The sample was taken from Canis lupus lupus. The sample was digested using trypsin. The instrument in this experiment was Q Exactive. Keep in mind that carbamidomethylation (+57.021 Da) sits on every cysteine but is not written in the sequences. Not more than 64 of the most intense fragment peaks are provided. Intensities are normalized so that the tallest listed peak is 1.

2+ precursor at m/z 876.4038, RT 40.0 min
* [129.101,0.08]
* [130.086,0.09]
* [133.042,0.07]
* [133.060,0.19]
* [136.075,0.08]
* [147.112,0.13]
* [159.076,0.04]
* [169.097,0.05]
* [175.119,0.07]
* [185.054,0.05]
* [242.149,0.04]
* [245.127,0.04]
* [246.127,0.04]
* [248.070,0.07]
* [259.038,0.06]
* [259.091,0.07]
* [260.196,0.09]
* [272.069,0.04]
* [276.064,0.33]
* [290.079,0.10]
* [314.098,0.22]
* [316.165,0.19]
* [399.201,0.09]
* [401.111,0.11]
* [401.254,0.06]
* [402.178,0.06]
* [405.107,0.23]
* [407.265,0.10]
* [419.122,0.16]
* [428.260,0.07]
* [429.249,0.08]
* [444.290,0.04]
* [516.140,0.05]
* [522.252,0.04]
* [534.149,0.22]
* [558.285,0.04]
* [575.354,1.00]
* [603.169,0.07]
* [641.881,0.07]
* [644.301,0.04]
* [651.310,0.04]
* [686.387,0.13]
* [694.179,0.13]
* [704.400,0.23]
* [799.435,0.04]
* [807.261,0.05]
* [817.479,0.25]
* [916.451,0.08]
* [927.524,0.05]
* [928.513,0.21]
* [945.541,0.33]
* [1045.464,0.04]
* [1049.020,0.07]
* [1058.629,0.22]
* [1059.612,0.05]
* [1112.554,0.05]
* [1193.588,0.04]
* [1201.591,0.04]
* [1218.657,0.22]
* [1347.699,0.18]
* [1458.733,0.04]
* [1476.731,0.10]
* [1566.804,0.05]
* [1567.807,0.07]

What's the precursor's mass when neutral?
1750.793 Da, i.e. (m/z − 1.00728) × 2.

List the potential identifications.
DCEECIQLEPAFIK
How sure: 99%
Could also be: none found

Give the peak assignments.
{"147.112": "y1", "260.196": "y2", "407.265": "y3", "575.354": "y5", "704.400": "y6", "817.479": "y7", "945.541": "y8", "1058.629": "y9", "1218.657": "y10", "1347.699": "y11", "1476.731": "y12", "276.064": "b2", "405.107": "b3", "534.149": "b4", "694.179": "b5", "807.261": "b6", "129.101": "y1-H2O", "130.086": "y1-NH3", "686.387": "y6-H2O", "927.524": "y8-H2O", "928.513": "y8-NH3", "1458.733": "y12-H2O", "516.140": "b4-H2O", "248.070": "a2", "169.097": "internal-PA", "242.149": "internal-IQ", "259.091": "internal-EE", "272.069": "internal-CE-H2O", "290.079": "internal-CE", "316.165": "internal-PAF", "401.111": "internal-CEE-H2O", "402.178": "internal-CIQ", "419.122": "internal-CEE", "429.249": "internal-PAFI", "133.042": "imm(C(cam))"}

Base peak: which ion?
The signal at m/z 575.354 corresponds to y5, namely the last 5 residues (PAFIK), charge 1+.